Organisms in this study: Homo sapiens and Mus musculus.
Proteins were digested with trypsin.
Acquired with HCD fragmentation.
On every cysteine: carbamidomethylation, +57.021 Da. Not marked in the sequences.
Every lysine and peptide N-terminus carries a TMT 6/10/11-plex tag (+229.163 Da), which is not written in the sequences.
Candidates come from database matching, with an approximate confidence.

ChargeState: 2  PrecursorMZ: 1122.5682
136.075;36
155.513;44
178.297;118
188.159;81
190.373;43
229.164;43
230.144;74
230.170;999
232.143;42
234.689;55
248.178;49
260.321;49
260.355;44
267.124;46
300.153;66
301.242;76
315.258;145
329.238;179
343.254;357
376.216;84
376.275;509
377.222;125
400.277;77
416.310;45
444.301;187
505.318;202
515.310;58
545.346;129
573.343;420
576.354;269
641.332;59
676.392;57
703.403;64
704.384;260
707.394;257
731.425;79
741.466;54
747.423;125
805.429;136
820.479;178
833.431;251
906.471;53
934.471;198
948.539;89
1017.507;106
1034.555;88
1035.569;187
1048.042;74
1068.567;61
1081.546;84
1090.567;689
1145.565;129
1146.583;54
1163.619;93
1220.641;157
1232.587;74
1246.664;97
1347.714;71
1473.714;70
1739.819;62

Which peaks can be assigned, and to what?
tag ion: 230.170
parent-CH4SO^2: 1090.567
y1: 376.275
b3: 573.343
b1: 343.254
y3: 576.354
b4: 704.384
y4: 707.394
b5: 833.431
y2: 505.318
b6: 934.471
b2: 444.301
y7: 1035.569
y5: 820.479
a1: 315.258
a5: 805.429
a3: 545.346
b8-CH4SO: 1145.565
b7-CH4SO: 1017.507
y9-CH4SO: 1246.664
y8: 1163.619
y6: 948.539
y10-CH4SO: 1347.714
b13: 1739.819
a4: 676.392
a2: 416.310

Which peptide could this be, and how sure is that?
1. LTEMETM[Oxidation]QSQLMAEK 0.99

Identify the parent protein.
Myosin-9 (Myh9, Q8VDD5, Mus musculus), residues 868 to 882.

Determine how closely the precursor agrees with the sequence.
By calculation the m/z is 1122.5699, which means an error of -1.5 ppm.